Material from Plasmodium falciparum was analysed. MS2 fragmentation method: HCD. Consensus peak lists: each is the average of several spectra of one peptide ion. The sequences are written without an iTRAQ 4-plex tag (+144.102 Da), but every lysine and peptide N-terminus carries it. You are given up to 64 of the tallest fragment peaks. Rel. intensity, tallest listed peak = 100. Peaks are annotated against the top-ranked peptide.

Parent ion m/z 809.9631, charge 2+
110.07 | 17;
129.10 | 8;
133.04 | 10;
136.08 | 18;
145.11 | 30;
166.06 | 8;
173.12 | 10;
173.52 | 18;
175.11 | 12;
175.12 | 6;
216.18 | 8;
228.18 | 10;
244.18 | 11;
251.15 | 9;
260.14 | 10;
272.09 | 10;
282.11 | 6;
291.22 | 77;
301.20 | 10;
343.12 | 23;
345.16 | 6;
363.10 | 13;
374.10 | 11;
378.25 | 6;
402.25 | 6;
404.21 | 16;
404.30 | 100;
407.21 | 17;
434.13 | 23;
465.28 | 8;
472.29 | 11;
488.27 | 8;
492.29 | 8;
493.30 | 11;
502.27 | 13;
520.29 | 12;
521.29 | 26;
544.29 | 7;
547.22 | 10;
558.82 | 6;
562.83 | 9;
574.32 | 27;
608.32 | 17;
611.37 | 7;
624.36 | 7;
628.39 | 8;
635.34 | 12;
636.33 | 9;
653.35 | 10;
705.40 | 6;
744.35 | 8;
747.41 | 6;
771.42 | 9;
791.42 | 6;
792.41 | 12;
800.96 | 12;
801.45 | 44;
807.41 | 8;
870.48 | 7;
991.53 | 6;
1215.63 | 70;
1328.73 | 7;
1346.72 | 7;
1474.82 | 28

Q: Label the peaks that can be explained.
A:
mz,ion
291.22,y1
404.30,y2
747.41,y5
991.53,y7
574.32,y8^2+
244.18,b1
472.29,b3
628.39,b4
1215.63,b9
608.32,b9^2+
611.37,b4-17
216.18,a1
800.96,p-18^2+
801.45,p-17^2+
145.11,whole tag

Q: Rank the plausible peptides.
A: VIDRIMNNDLK (very high, 99%)

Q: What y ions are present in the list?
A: y1, y2, y5, y7 and y8.

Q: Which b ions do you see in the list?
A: b1, b3, b4 and b9.